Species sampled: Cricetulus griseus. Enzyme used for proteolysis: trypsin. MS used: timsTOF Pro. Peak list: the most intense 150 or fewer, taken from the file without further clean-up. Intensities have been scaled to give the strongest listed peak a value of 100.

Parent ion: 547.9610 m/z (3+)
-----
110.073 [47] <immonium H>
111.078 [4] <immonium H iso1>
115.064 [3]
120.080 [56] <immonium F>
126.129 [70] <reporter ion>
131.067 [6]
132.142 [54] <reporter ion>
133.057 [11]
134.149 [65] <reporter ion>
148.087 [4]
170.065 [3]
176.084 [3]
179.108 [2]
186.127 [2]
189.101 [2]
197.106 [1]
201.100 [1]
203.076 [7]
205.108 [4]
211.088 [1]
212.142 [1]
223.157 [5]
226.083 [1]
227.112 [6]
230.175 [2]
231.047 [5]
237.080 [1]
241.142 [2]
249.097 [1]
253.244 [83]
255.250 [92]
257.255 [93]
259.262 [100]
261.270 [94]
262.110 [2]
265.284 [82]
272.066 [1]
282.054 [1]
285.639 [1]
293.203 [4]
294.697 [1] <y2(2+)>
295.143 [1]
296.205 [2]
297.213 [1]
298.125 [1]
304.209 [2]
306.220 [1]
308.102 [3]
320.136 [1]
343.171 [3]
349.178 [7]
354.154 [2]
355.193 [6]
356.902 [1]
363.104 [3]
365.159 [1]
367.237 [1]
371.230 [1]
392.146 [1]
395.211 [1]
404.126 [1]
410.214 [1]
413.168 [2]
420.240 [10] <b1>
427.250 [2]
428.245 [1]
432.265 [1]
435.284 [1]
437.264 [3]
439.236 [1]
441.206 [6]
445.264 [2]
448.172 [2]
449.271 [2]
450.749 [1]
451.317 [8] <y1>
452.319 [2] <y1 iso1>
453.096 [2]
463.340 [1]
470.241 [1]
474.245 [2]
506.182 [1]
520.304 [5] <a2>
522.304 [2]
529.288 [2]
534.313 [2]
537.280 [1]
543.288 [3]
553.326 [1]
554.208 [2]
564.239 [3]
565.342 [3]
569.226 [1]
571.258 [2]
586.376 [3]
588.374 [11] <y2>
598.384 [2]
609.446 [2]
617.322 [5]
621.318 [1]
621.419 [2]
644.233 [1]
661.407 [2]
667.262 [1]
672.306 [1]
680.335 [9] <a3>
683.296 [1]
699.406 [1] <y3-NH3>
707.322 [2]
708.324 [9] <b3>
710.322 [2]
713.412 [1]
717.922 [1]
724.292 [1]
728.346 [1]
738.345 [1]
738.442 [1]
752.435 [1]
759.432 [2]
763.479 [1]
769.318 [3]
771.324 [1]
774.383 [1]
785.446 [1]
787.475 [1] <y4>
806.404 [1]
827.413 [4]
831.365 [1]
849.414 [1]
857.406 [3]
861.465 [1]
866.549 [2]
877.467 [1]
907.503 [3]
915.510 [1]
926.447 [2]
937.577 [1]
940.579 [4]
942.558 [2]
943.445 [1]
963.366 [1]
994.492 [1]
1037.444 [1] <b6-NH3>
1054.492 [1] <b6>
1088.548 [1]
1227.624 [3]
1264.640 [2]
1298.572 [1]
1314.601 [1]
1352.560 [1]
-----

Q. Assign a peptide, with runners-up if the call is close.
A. [TMTpro]-DQC[Carbamidomethyl]FAQHK[TMTpro] (prob. 95%)

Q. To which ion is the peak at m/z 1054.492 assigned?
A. At m/z 1054.492 the ion is b6, which denotes the first 6 residues (DQCFAQ), charge 1+.